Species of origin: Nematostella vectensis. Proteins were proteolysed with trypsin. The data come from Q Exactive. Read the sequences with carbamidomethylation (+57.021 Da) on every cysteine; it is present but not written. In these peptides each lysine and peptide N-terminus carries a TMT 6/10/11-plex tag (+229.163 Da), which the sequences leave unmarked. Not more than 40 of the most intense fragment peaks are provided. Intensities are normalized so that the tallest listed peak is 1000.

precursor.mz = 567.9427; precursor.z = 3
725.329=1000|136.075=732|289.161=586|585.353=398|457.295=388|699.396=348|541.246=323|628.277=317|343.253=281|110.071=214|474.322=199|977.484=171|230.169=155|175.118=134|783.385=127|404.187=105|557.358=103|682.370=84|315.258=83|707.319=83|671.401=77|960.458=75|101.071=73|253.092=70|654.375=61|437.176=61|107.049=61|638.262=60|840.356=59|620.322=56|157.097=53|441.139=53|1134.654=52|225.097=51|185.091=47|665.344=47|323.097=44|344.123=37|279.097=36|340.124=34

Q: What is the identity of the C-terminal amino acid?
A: R, that is, arginine.

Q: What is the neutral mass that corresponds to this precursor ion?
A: The calculation (m/z − 1.00728) × 3 returns 1700.806 Da.

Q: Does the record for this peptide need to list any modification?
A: No modifications to list.

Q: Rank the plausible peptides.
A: LNQNYDPSHDNR
Posterior probability: 99%

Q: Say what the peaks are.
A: 101.071 -> immonium Q, 110.071 -> immonium H, 136.075 -> immonium Y, 157.097 -> int PS-CO, 175.118 -> y1, 185.091 -> int PS, 225.097 -> int SH, 230.169 -> intact tag, 253.092 -> int HD, 279.097 -> int YD, 289.161 -> y2, 315.258 -> a1, 340.124 -> int SHD, 343.253 -> b1, 404.187 -> y3, 437.176 -> int DPSH, 457.295 -> b2, 541.246 -> y4, 557.358 -> a3, 585.353 -> b3, 628.277 -> y5, 671.401 -> a4, 682.370 -> b4-NH3, 699.396 -> b4, 707.319 -> y6-H2O, 725.329 -> y6, 840.356 -> y7, 960.458 -> b6-NH3, 977.484 -> b6

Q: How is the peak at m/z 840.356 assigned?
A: The m/z 840.356 peak is y7, meaning the last 7 residues (DPSHDNR), charge 1+.

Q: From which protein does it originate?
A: Uncharacterized protein (NEMVEDRAFT_v1g238452, A7RI49), residues 144 to 155.

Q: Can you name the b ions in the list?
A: b1, b2, b3, b4 and b6.